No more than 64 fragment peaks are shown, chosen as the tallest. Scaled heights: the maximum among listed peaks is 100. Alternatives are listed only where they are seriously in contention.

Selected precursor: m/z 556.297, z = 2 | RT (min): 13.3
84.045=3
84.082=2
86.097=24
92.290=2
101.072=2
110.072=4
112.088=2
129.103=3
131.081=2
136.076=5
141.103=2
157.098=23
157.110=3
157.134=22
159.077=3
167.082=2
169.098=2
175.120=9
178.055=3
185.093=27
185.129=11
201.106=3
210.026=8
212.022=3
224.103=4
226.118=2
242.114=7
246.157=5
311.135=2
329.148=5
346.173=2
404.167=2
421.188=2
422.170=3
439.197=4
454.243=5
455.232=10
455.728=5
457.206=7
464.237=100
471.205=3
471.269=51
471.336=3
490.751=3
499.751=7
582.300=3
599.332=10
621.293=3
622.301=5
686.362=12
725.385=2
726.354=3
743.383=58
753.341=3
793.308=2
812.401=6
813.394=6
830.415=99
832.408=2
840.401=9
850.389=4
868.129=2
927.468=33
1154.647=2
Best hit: LAPSGSQPQAR
Assignment confidence: 99%
Mods: none; Theoretical neutral mass: 1110.5782 Da; Bond coverage: 9 of 10; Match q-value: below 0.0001; From protein: Anaphase-promoting complex subunit 4 WD40 domain-containing protein (FUG_LOCUS187945, A0A2H3G3A5); Protein positions: 324-334; Neutral mass: 1110.579 Da
What each peak is: imm. Q-NH3 (84.045); imm. L/I (86.097); imm. Q (101.072); imm. R-NH3 (112.088); int(AP-CO) (141.103); int(PS-CO) (157.098); y1-H2O (157.110); a2 (157.134); int(PS-H2O) (167.082); int(AP) (169.098); y1 (175.120); int(PS) (185.093); b2 (185.129); int(PSG-H2O) (224.103); int(QP) (226.118); int(PSG) (242.114); y2 (246.157); int(PSGS) (329.148); y4-NH3 (454.243); y9-H2O²⁺ (455.232); y9-NH3²⁺ (455.728); int(PSGSQ) (457.206); y9²⁺ (464.237); y4 (471.269); y10-H2O²⁺ (490.751); y10²⁺ (499.751); y5-NH3 (582.300); y5 (599.332); y6 (686.362); y7-NH3 (726.354); y7 (743.383); y8-H2O (812.401); y8-NH3 (813.394); y8 (830.415); y9 (927.468)

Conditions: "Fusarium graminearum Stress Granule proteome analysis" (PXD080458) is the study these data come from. The analysed material came from Fusarium graminearum. Sample conditions: extract: stress granule-enriched fraction. Peptides were generated by digestion with trypsin. The data come from Q Exactive.